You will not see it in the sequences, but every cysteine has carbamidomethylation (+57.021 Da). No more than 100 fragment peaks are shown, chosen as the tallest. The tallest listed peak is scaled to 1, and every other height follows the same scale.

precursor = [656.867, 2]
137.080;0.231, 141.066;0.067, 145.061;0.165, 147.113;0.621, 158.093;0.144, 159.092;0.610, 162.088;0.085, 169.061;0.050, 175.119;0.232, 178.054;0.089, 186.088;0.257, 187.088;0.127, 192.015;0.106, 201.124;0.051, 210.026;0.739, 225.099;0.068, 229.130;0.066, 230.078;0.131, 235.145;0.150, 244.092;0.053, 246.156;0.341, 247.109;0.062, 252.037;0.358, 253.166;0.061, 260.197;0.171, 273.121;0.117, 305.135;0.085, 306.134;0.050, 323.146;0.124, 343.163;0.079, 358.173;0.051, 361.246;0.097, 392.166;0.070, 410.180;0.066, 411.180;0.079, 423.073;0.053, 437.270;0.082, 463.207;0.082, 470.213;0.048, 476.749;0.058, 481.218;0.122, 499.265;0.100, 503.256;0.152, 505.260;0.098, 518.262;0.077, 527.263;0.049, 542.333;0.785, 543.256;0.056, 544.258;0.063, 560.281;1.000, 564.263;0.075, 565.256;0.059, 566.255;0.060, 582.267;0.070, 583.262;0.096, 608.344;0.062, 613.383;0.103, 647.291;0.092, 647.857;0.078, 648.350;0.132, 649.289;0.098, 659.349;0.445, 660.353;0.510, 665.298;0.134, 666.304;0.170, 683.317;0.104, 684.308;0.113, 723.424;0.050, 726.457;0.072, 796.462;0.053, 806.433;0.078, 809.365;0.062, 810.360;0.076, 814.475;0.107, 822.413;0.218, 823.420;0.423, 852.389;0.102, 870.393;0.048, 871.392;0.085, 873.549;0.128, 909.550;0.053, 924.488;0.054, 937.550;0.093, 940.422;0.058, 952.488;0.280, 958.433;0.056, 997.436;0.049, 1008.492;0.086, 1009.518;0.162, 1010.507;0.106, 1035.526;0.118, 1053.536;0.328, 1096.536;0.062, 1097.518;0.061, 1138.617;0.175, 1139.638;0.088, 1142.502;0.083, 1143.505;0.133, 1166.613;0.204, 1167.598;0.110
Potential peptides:
  NDIRPLNETLK (99%)
Modified residues: none; Molecular formula: C56H97N17O19; Calculated monoisotopic mass: 1311.7147 Da; Matched intensity: 24%; Neutral mass: 1311.719 Da
Peak identities: 147.113 (y1); 230.078 (b2); 260.197 (y2); 343.163 (b3); 361.246 (y3); 476.749 (b8 2+); 499.265 (b4); 518.262 (b9-H2O 2+); 527.263 (b9 2+); 542.333 (y9 2+); 647.857 (precursor-H2O 2+); 648.350 (precursor-NH3 2+); 796.462 (y7-H2O); 814.475 (y7); 924.488 (a8); 952.488 (b8); 1035.526 (b9-H2O); 1053.536 (b9); 1166.613 (b10)

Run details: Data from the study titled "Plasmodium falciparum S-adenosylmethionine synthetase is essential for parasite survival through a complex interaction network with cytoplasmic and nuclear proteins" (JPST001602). Experimental condition: organism: Plasmodium falciparum; strain: NF54; extract: streptavidin pull-down of biotinylated proteins; method: nanoLC-MS/MS Orbitrap Exploris 480 DDA positive mode. Proteolysis was carried out with trypsin. Ions fragmented via HCD.